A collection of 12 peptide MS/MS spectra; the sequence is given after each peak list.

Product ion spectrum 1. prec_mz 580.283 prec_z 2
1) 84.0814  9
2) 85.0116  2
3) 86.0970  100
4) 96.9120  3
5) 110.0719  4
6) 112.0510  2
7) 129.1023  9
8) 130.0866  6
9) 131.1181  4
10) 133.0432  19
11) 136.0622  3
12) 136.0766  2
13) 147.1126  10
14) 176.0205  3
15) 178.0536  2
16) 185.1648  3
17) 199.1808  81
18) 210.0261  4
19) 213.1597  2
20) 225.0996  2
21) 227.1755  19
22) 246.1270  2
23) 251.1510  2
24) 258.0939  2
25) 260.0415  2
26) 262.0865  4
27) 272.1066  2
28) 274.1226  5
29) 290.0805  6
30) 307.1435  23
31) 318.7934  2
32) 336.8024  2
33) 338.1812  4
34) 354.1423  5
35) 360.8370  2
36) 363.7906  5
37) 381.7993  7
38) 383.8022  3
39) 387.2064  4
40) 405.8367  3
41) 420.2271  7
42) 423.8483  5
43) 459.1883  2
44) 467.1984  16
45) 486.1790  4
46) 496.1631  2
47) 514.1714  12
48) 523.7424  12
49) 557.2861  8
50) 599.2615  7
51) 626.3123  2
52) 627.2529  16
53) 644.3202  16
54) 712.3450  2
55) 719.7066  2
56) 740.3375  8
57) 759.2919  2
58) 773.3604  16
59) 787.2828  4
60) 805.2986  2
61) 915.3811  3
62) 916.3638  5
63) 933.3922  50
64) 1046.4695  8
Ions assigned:
imm(K-NH3)	84.08
imm(L/I)	86.10
imm(H)	110.07
y1-H2O	129.10
y1-NH3	130.09
imm(C(cam))	133.04
y1	147.11
a2	199.18
int SH	225.10
b2	227.18
int LC[Carbamidomethyl]-CO	246.13
int HI	251.15
int C[Carbamidomethyl]E-CO	262.09
int LC[Carbamidomethyl]	274.12
int C[Carbamidomethyl]E	290.08
y2	307.14
int SHI	338.18
int ESH	354.14
b3	387.21
y3	420.23
y7^2+	467.20
int C[Carbamidomethyl]ESH	514.17
y8^2+	523.74
y4	557.29
y5-H2O	626.31
y5	644.32
a6	712.35
b6	740.34
y6	773.36
y7-H2O	915.38
y7-NH3	916.36
y7	933.39
y8	1046.47
Hits:
#1 LLC[Carbamidomethyl]ESHIC[Carbamidomethyl]K 99%
Formula: C48H82N14O15S2
Intensity explained: 82%
Bond coverage: 8 of 8
Stretches of unproven order: none

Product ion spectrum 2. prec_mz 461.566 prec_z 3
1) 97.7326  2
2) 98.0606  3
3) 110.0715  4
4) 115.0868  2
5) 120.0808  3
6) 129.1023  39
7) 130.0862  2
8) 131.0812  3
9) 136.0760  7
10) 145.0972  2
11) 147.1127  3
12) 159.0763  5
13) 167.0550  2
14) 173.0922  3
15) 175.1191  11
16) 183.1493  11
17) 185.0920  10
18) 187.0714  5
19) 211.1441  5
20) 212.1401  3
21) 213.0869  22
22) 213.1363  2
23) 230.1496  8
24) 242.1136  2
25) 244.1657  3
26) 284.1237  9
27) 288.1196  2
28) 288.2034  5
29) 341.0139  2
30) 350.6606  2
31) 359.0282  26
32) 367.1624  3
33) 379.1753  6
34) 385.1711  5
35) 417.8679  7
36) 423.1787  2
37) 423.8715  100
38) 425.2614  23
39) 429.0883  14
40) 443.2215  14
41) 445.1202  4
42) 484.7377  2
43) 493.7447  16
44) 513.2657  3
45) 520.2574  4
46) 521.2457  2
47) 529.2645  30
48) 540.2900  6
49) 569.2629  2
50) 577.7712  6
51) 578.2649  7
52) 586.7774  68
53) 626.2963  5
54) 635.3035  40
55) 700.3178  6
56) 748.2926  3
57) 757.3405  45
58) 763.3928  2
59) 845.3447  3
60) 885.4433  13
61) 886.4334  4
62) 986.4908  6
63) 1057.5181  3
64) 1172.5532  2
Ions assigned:
imm(H)	110.07
int AT-CO	145.10
int DA-CO	159.08
int AT	173.09
y1	175.12
a2	183.15
int PD-CO	185.09
int DA	187.07
b2	211.14
int TK-H2O	212.14
int PD	213.09
y3^2+	213.14
int TK	230.15
int PDA	284.12
int DAT	288.12
y2	288.20
y5^2+	350.66
y6^2+	379.18
int PDAT	385.17
y11^3+	423.87
y3	425.26
y7^2+	443.22
y8-H2O^2+	484.74
y8^2+	493.74
int PDATK	513.27
y9-H2O^2+	520.26
y9^2+	529.26
y4	540.29
y10-H2O^2+	577.77
y10-NH3^2+	578.26
y10^2+	586.78
y11-H2O^2+	626.30
y11^2+	635.30
y5	700.32
y6	757.34
y7	885.44
y7 iso1	886.43
y8	986.49
y9	1057.52
y10	1172.55
Hits:
#1 LPDATKGC[Carbamidomethyl]DHLR 99%
Formula: C57H95N19O19S
Intensity explained: 79%
Bond coverage: 11 of 11
Stretches of unproven order: none

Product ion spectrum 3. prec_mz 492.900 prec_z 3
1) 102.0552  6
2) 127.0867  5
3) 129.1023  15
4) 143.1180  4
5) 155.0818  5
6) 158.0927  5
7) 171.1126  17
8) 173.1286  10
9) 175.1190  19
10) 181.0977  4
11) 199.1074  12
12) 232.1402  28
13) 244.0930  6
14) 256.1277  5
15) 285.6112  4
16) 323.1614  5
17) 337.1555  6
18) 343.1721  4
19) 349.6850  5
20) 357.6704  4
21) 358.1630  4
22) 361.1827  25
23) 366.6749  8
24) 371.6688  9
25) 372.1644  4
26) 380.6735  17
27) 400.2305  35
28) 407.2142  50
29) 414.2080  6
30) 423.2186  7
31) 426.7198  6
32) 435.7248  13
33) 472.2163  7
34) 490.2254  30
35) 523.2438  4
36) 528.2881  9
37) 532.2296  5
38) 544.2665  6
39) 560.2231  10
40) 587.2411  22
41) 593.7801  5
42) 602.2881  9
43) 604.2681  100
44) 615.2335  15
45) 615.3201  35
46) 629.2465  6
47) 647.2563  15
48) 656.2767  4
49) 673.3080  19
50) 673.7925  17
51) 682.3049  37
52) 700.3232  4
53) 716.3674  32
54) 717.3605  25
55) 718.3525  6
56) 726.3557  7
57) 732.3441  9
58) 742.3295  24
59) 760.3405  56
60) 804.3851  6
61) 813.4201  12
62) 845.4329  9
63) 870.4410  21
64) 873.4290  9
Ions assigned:
imm(E)	102.06
y1-NH3	158.09
y1	175.12
y3^2+	181.10
y2	232.14
int NE	244.09
b5^2+	337.16
y3-H2O	343.17
y3	361.18
b6-H2O^2+	371.67
b6-NH3^2+	372.16
b6^2+	380.67
y4-H2O	472.22
y4	490.23
b4	544.27
int C[Carbamidomethyl]RNE	560.22
y5-NH3	587.24
y10-NH3^2+	593.78
y10^2+	602.29
y5	604.27
b5-NH3	656.28
b5	673.31
y11-NH3^2+	673.79
y11^2+	682.30
y6-NH3	700.32
a6	732.34
b6-H2O	742.33
b6	760.34
y7	804.39
a7	845.43
b7	873.43
Hits:
#1 IC[Carbamidomethyl]RNESINEEGR 99%
Formula: C57H97N21O23S
Intensity explained: 56%
Bond coverage: 10 of 11
Stretches of unproven order: R3-N4

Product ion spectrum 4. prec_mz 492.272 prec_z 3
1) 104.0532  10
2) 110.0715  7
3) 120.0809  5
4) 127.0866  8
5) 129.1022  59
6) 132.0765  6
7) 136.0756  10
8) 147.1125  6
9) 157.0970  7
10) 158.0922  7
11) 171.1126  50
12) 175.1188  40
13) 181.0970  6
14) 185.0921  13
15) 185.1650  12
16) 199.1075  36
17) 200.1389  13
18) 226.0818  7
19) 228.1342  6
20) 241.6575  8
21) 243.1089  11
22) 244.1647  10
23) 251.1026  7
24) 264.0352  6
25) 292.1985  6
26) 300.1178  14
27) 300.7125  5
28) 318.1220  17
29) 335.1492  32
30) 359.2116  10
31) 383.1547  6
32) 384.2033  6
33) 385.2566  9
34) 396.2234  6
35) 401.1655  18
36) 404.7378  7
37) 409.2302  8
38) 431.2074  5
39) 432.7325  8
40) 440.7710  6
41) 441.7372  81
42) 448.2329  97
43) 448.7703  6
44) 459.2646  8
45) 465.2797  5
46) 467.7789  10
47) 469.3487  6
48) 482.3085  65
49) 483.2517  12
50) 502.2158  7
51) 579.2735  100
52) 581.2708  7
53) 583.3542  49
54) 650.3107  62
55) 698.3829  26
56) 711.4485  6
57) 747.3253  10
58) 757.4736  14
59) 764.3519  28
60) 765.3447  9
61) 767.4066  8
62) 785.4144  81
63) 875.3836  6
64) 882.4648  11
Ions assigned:
imm(M)	104.05
b2^2+	129.10
y1-NH3	158.09
y1	175.12
int NQ	243.11
b5^2+	292.20
y2-NH3	318.12
y2	335.15
b7-NH3^2+	404.74
y3-NH3	431.21
y3	448.23
b8^2+	448.77
b4	469.35
y4	579.27
y5	650.31
b6	711.45
y6-NH3	747.33
y6	764.35
y6 iso1	765.34
y7-NH3	875.38
Hits:
#1 KKLVNQNAMLC[Carbamidomethyl]R 99%
Formula: C61H111N21O17S2
Intensity explained: 43%
Bond coverage: 9 of 11
Stretches of unproven order: L3-V4

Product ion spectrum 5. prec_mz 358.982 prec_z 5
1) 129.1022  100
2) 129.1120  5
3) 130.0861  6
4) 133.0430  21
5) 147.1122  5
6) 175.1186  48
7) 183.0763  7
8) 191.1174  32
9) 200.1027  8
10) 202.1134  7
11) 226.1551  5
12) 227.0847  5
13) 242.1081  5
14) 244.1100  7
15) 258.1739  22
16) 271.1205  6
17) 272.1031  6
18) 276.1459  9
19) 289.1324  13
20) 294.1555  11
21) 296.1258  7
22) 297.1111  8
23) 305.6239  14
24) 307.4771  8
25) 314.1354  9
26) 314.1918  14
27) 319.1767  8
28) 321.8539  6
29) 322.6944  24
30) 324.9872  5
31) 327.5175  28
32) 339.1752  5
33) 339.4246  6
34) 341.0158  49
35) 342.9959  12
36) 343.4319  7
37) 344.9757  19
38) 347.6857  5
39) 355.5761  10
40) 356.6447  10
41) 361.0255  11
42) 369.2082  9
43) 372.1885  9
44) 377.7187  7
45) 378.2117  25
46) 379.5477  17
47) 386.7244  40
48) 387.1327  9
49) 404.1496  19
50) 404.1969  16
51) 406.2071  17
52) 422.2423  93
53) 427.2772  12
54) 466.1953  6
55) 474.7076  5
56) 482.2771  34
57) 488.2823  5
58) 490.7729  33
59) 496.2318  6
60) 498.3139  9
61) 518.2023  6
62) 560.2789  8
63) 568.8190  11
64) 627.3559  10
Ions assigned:
imm(R)	129.11
a1	133.04
y1	175.12
int AQ	200.10
y4^2+	258.17
b7^3+	271.12
b2-NH3	272.10
b2	289.13
int HGV	294.16
y2-NH3	314.19
y5^2+	322.69
y8^3+	327.52
precursor-NH3^5+	355.58
b6^2+	356.64
y6-H2O^2+	377.72
y6-NH3^2+	378.21
y10^3+	379.55
y6^2+	386.72
b3-NH3	387.13
y7^2+	422.24
y3-NH3	427.28
b8-NH3^2+	466.20
b8^2+	474.71
y8^2+	490.77
y4-NH3	498.31
b4	518.20
y10^2+	568.82
y5-NH3	627.36
Hits:
#1 C[Carbamidomethyl]KDNHGVHAQEALRR 99%
Formula: C72H119N29O23S
Intensity explained: 51%
Bond coverage: 10 of 14
Stretches of unproven order: C1-K2, D3-N4, A12-R14

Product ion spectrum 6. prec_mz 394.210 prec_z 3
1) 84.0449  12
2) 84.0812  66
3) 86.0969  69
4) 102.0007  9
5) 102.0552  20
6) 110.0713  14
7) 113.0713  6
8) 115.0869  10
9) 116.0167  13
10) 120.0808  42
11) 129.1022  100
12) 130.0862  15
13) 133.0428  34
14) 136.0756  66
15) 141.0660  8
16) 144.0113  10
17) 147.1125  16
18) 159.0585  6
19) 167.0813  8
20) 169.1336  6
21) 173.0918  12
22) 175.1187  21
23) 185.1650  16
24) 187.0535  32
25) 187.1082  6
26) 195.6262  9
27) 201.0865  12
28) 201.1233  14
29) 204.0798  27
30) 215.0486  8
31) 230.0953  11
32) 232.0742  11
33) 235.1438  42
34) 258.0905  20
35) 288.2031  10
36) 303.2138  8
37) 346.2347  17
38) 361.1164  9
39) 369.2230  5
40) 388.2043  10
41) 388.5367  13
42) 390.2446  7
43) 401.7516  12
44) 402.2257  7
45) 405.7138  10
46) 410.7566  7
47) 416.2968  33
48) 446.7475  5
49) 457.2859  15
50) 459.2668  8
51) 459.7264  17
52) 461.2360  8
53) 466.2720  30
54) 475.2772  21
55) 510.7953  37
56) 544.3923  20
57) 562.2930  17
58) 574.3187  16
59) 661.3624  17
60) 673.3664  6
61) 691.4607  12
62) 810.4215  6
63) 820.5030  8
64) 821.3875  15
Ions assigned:
imm(E-H2O)	84.04
imm(K-NH3)	84.08
imm(L/I)	86.10
imm(E)	102.06
imm(F)	120.08
y1-H2O	129.10
y1-NH3	130.09
a1	133.04
y1	147.11
a2	204.08
b2	232.07
y2	303.21
y5^2+	346.23
b3	361.12
precursor-H2O^3+	388.20
precursor-NH3^3+	388.54
y6-H2O^2+	401.75
y6^2+	410.76
y3	416.30
y7-H2O^2+	466.27
y7^2+	475.28
y8^2+	510.80
y4	544.39
y5	691.46
y6	820.50
Hits:
#1 C[Carbamidomethyl]AEEFKLRK 99%
Formula: C51H85N15O15S
Intensity explained: 55%
Bond coverage: 8 of 8
Stretches of unproven order: none

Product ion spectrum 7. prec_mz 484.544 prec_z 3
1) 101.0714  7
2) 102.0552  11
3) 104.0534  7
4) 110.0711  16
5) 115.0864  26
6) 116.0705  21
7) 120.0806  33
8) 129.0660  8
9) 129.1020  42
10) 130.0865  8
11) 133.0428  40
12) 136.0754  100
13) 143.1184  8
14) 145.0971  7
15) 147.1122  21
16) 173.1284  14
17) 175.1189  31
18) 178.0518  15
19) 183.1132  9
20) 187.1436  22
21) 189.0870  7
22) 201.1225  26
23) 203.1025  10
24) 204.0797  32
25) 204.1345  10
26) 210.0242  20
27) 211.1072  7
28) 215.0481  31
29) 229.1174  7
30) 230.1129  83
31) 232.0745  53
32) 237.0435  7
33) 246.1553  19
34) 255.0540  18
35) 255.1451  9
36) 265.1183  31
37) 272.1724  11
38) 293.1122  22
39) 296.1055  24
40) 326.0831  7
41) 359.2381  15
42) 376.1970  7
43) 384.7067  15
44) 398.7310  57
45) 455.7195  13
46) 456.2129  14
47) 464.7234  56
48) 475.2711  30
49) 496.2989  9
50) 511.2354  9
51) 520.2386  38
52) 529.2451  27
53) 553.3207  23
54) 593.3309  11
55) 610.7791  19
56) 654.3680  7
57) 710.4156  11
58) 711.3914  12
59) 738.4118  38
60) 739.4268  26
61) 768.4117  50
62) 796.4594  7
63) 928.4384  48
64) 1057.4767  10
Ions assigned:
imm(E)	102.06
imm(H)	110.07
imm(C(cam))	133.04
imm(Y)	136.08
y1	175.12
a2	204.08
b2	232.07
y2	246.16
int YE-CO	265.12
int YE	293.11
y3	359.24
y8-NH3^2+	376.20
y8^2+	384.71
y9-H2O^2+	455.72
y9-NH3^2+	456.21
y9^2+	464.72
y4	496.30
y10-H2O^2+	520.24
y10^2+	529.25
y5	553.32
y11^2+	610.78
y6	654.37
y7	711.39
y8	768.41
y9	928.44
y10	1057.48
Hits:
#1 AC[Carbamidomethyl]YEC[Carbamidomethyl]GGTGHLAR 99%
Formula: C58H90N20O20S2
Intensity explained: 50%
Bond coverage: 11 of 12
Stretches of unproven order: A1-C2

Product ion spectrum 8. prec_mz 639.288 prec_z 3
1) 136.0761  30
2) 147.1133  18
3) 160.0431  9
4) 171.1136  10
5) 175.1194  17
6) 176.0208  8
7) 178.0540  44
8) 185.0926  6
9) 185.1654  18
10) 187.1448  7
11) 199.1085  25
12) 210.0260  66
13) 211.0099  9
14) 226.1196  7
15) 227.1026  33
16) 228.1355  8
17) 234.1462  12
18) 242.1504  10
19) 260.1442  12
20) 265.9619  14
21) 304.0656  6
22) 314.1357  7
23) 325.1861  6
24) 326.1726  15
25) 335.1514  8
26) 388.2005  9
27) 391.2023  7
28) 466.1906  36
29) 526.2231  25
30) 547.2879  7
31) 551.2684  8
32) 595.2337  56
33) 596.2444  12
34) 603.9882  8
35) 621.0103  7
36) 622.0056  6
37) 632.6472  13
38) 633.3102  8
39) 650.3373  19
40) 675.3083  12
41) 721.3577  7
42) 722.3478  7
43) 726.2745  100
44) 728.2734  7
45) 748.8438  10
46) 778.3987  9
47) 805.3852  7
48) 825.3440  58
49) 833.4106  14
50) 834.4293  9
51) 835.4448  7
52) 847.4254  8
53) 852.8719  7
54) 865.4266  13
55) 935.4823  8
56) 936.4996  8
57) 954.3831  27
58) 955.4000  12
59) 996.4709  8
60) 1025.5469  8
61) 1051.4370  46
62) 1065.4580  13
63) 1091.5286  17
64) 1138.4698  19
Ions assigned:
imm(Y)	136.08
y1	175.12
int SP	185.09
int PE-CO	199.11
int PE	227.10
int VQ	228.14
b2	260.14
int SPE	314.14
int PEV	326.17
y2	335.15
b3	388.20
int QYV	391.20
y3	466.19
y8^2+	526.22
b4	551.27
y4	595.23
y4 iso1	596.24
b5	650.34
y5	726.27
b6	778.40
y6	825.34
b7-H2O	847.43
b7	865.43
y7	954.38
y7 iso1	955.40
y8	1051.44
b9	1091.53
y9	1138.47
Hits:
#1 MKQYVQSPEVMEMC[Carbamidomethyl]R 99%
Formula: C79H130N22O25S4
Intensity explained: 60%
Bond coverage: 13 of 14
Stretches of unproven order: M1-K2

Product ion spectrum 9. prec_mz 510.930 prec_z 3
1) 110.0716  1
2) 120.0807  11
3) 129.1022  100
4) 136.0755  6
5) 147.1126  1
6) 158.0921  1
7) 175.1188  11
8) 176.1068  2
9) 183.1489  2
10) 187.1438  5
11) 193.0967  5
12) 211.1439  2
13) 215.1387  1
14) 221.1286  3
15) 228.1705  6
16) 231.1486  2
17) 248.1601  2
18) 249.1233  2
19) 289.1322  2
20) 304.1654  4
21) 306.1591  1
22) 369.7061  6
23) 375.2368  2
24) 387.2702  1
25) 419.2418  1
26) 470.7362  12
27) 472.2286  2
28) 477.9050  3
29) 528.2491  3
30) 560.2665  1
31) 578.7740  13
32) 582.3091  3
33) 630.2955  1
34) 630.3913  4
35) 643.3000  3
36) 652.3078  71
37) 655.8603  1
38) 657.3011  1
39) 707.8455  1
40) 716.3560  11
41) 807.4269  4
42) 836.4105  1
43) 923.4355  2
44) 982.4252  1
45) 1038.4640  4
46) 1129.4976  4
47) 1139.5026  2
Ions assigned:
imm(F)	120.08
imm(Y)	136.08
y1-NH3	158.09
y1	175.12
b2-NH3	211.14
int FT-CO	221.13
b2	228.17
int FT	249.12
y2-NH3	289.13
y2	306.16
y5^2+	369.71
b3	375.24
y3	419.24
y7^2+	470.74
y11^3+	477.91
y8^2+	528.25
y9^2+	578.77
y4	582.31
y10-H2O^2+	643.30
y10^2+	652.31
y11-NH3^2+	707.85
y11^2+	716.36
y6-NH3	836.41
y7-NH3	923.44
y8-NH3	1038.46
Hits:
#1 VKFTDSDRYIMR 90%
Formula: C67H107N19O20S
Intensity explained: 55%
Bond coverage: 10 of 11
Stretches of unproven order: S6-D7

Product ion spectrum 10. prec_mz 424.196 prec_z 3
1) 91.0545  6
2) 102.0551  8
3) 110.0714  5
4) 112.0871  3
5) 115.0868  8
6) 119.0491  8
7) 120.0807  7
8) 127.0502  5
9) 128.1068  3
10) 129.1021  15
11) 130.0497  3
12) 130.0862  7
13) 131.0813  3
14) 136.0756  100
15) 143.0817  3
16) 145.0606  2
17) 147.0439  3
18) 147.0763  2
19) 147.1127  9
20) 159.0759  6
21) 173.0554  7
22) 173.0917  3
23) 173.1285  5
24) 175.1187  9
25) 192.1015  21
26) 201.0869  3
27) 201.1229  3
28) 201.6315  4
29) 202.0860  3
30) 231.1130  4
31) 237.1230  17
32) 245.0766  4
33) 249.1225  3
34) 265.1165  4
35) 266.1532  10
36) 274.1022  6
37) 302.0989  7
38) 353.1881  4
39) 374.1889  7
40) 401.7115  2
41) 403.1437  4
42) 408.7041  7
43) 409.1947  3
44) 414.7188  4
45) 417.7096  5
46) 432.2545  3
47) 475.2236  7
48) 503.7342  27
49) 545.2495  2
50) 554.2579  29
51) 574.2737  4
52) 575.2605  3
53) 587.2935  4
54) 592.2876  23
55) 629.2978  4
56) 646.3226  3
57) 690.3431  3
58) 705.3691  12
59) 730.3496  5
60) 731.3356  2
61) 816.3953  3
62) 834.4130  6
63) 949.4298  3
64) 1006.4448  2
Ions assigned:
imm(E)	102.06
imm(R-NH3)	112.09
y1-H2O	129.10
y1-NH3	130.09
int TG-CO	131.08
imm(Y)	136.08
int GD-CO	145.06
y1	147.11
int TG	159.08
int GD	173.06
a2	237.12
int DE	245.08
b2	265.12
int TGD	274.10
int GDE	302.10
y5^2+	353.19
int TGDE	403.14
y6-H2O^2+	408.70
y6-NH3^2+	409.19
y6^2+	417.71
y3	432.25
y7^2+	475.22
y8^2+	503.73
y9-H2O^2+	545.25
y9^2+	554.26
y4-H2O	574.27
y4-NH3	575.26
y4	592.29
y5	705.37
y6-H2O	816.40
y6	834.41
y7	949.43
Hits:
#1 YTGDEIC[Carbamidomethyl]REK 99%
Formula: C52H83N15O20S
Intensity explained: 68%
Bond coverage: 8 of 9
Stretches of unproven order: R8-E9

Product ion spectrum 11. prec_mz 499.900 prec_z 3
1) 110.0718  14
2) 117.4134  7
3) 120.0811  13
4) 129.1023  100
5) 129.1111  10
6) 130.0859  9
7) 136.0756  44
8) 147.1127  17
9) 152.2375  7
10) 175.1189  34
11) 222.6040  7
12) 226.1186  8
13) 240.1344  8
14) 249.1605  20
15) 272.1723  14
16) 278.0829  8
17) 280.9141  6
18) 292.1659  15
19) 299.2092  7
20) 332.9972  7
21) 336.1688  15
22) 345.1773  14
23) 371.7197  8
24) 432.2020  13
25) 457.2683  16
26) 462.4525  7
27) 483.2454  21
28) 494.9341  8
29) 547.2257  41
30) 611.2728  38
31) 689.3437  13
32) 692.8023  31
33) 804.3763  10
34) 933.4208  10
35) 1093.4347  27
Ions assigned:
imm(R)	129.11
imm(Y)	136.08
y1	175.12
a2	249.16
y2	272.17
int YK	292.17
y5-H2O^2+	336.17
y5^2+	345.18
y3	432.20
y8^2+	547.23
y9^2+	611.27
y5	689.34
y10^2+	692.80
y6	804.38
y7	933.42
y8	1093.43
Hits:
#1 IYKC[Carbamidomethyl]EDEKC[Carbamidomethyl]PR 99%
Formula: C62H100N18O21S2
Intensity explained: 56%
Bond coverage: 9 of 10
Stretches of unproven order: E7-K8

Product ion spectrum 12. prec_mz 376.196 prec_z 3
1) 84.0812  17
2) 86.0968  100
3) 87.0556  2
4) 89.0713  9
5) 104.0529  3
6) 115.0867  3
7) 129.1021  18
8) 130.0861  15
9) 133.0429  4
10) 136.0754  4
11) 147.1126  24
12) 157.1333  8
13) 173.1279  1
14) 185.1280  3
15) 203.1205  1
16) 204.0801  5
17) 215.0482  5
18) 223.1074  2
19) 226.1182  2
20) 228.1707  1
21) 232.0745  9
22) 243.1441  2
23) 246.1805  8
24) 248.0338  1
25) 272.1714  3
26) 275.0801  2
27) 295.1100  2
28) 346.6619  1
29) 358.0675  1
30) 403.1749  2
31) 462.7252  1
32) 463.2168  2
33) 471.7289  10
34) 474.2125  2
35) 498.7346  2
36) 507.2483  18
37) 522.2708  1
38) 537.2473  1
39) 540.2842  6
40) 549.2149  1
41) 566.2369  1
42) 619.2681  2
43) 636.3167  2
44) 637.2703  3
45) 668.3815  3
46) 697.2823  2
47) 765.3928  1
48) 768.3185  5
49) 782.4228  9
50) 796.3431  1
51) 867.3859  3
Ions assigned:
imm(K-NH3)	84.08
imm(L/I)	86.10
imm(N)	87.06
imm(M)	104.05
y1-H2O	129.10
y1-NH3	130.09
imm(C(cam))	133.04
imm(Y)	136.08
y1	147.11
a2	157.13
b2	185.13
int AC[Carbamidomethyl]-CO	204.08
y2-H2O	228.17
int AC[Carbamidomethyl]	232.07
int NK	243.14
y2	246.18
int C[Carbamidomethyl]N	275.08
int YM	295.11
int C[Carbamidomethyl]NK	403.17
y7-NH3^2+	463.22
y7^2+	471.73
int AC[Carbamidomethyl]NK	474.21
y8-NH3^2+	498.73
y8^2+	507.25
y4-H2O	522.27
int NKYM	537.25
y4	540.28
int C[Carbamidomethyl]NKY	566.24
y5	668.38
y6-NH3	765.39
y6	782.42
Hits:
#1 IAC[Carbamidomethyl]NKYMVK 99%
Formula: C49H83N13O13S2
Intensity explained: 85%
Bond coverage: 7 of 8
Stretches of unproven order: Y6-M7

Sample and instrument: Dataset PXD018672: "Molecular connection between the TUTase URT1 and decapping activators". Species of origin: Arabidopsis thaliana.